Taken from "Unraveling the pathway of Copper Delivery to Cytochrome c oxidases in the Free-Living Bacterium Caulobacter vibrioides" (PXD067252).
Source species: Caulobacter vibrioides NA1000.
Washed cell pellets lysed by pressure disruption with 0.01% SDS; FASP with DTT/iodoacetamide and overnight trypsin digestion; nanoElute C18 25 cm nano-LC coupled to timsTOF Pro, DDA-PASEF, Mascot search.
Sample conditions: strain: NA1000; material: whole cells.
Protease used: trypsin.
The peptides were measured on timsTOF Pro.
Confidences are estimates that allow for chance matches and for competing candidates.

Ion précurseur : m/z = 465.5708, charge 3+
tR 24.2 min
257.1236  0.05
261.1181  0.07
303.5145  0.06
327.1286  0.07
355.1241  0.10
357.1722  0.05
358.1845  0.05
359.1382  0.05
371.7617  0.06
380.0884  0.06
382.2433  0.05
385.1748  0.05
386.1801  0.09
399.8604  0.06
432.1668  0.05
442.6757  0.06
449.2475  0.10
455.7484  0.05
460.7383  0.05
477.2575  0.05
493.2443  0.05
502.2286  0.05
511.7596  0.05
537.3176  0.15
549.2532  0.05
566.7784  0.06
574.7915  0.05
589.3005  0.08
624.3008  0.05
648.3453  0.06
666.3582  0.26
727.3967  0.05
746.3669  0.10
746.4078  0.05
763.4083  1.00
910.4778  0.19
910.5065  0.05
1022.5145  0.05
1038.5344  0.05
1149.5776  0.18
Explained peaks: {"763.4083": "y6", "666.3582": "y5", "910.4778": "y7", "1149.5776": "y9-NH3", "537.3176": "y4", "449.2475": "y3-NH3", "589.3005": "int. PEAYK", "648.3453": "y5-H2O", "1038.5344": "y8", "455.7484": "y7++", "574.7915": "y9-H2O++", "257.1236": "int. QQ", "357.1722": "b3", "502.2286": "int. QFPE"}
Best candidate: LDQQFPEAYKR (99%)
Mods: none
Molecular formula: C63H95N17O19
Monoisotopic mass: 1393.6990 Da
Share of listed intensity explained: 60%
Bonds covered: 5 of 10
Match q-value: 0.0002
Protein: Methyl-accepting chemotaxis protein (CCNA_00348, A0A0H3C535)
Organism: Caulobacter vibrioides
Measured neutral mass: 1393.691 Da